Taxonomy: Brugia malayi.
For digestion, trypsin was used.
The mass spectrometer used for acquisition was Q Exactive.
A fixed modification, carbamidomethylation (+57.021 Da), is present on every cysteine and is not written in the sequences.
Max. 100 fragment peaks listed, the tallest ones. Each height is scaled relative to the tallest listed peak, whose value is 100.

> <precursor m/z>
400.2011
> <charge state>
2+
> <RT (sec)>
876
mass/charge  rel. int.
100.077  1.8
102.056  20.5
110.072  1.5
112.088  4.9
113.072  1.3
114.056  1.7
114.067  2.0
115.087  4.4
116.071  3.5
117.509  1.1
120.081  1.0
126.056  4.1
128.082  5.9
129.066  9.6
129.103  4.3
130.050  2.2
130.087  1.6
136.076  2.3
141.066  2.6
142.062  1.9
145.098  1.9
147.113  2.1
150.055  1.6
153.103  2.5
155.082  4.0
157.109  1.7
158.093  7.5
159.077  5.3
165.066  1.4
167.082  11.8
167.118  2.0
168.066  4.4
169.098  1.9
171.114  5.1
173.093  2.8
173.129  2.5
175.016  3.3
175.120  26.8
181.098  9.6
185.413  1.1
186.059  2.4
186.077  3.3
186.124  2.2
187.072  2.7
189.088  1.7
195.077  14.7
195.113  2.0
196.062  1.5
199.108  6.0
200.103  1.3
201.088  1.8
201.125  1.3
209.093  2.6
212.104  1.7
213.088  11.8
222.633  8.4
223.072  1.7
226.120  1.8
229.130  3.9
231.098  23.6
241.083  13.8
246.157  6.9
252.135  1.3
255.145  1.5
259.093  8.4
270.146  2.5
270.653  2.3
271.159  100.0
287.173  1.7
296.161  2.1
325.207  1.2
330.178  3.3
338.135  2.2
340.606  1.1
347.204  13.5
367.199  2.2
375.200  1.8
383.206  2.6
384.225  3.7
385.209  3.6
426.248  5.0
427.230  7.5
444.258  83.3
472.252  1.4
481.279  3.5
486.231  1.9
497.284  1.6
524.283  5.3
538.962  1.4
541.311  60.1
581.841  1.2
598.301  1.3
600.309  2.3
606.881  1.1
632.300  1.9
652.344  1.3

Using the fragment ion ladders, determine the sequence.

The precursor at m/z 400.2011 with charge 2+ has a neutral mass of 798.388 Da.

y series, reading in from the C-terminus, initial value water plus a proton (19.018):
y1 175.120: +156.102 = R
y2 246.157: +71.037 = A
y3 347.204: +101.047 = T
y4 444.258: +97.054 = P
y5 541.311: +97.053 = P
Gap between the last y ion and the whole peptide (MH+): 258.08 = maybe E + E

That gives [258.08]PPTAR; these steps do not settle the rest.

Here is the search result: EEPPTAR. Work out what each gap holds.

258.08 = EE (calculated 258.085)
Peptide mass: 798.387 Da (calculated).

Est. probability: 0.99
Ion assignments: 102.056 = a1+; 112.088 = imm. R-NH3; 145.098 = internal TA-CO; 155.082 = internal TA-H2O; 157.109 = y1-H2O+; 158.093 = y1-NH3+; 167.118 = internal PP-CO; 171.114 = internal PT-CO; 173.093 = internal TA; 175.120 = y1+; 181.098 = internal PT-H2O; 195.113 = internal PP; 199.108 = internal PT; 222.633 = y4++; 229.130 = y2-NH3+; 231.098 = a2+; 241.083 = b2-H2O+; 246.157 = y2+; 252.135 = internal PTA-H2O; 259.093 = b2+; 270.146 = internal PTA; 271.159 = y5++; 296.161 = internal PPT; 330.178 = y3-NH3+; 338.135 = b3-H2O+; 347.204 = y3+; 367.199 = internal PPTA; 426.248 = y4-H2O+; 427.230 = y4-NH3+; 444.258 = y4+; 524.283 = y5-NH3+; 541.311 = y5+; 652.344 = y6-H2O+